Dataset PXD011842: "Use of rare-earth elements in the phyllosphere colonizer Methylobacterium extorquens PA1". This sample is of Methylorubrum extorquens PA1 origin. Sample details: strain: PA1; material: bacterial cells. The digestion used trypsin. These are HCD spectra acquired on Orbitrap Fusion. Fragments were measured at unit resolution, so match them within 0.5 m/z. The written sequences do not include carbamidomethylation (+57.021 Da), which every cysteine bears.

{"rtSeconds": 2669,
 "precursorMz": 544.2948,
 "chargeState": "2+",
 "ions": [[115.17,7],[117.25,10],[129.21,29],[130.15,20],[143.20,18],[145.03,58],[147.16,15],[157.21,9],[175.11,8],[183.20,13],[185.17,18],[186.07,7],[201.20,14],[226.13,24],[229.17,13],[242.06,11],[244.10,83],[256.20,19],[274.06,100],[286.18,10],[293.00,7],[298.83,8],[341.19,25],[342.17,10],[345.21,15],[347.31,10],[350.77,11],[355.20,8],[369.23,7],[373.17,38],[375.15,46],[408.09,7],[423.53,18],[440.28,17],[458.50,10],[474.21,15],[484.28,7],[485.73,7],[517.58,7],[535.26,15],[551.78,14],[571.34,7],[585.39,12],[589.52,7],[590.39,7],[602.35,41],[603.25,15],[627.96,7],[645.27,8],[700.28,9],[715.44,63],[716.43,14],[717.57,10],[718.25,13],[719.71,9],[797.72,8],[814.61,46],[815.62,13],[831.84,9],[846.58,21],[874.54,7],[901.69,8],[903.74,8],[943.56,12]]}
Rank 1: SGEVIQVMPK
Confidence in the match: secure
Modified residues: none
Precursor mass error: +0.7 ppm
Cleavages seen: 8 of 9
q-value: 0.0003
From protein: Large ribosomal subunit protein uL24 (rplX, A9W4S9)
Protein positions: 22-31
Neutral mass: 1086.575 Da
Residues the ladder does not order: S1-G2
Peaks accounted for: 274.06 -> b3, 244.10 -> y2, 715.44 -> y6, 145.03 -> b2, 814.61 -> y7, 375.15 -> y3, 602.35 -> y5, 373.17 -> b4, 226.13 -> y2-H2O, 345.21 -> a4, 147.16 -> y1, 603.25 -> y5 isotope, 535.26 -> p-H2O 2+, 474.21 -> y4, 716.43 -> y6 isotope, 815.62 -> y7 isotope, 943.56 -> y8, 355.20 -> b4-H2O